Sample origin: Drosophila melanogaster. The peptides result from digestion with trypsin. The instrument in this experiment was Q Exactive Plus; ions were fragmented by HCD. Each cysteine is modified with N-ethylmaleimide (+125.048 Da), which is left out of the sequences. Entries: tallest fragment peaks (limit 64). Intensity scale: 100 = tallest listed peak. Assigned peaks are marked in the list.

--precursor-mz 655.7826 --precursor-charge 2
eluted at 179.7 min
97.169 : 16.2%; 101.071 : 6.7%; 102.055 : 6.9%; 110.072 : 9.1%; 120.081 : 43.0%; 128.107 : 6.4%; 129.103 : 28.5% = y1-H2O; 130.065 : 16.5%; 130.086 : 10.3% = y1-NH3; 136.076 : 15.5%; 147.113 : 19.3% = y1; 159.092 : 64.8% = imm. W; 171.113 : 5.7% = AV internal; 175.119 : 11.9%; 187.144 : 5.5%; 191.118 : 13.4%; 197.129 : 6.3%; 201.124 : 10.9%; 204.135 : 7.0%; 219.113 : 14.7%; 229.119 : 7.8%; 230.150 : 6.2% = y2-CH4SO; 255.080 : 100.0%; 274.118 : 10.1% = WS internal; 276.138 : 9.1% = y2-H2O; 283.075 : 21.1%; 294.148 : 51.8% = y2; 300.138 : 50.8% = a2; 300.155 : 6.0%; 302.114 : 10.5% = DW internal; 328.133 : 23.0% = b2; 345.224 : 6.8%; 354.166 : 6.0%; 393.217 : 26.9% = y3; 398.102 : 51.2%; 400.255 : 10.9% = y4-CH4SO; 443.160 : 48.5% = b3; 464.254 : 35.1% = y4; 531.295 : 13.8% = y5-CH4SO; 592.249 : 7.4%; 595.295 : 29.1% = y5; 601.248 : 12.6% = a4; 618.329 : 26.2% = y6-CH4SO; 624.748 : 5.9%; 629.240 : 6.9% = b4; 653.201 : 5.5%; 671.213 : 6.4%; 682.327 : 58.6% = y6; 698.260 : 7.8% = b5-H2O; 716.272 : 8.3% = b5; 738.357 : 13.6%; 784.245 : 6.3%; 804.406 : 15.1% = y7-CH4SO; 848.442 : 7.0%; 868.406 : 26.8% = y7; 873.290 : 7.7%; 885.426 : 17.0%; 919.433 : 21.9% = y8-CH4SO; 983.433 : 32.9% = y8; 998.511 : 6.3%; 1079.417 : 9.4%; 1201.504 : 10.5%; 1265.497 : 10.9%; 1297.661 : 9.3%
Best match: CVDWSMAVM(ox)K, 99%
Modifications: oxidation on M9
Chemical formula: C56H87N13O17S3
Neutral mass: 1309.551 Da
Residues whose order the peaks leave open: C1-V2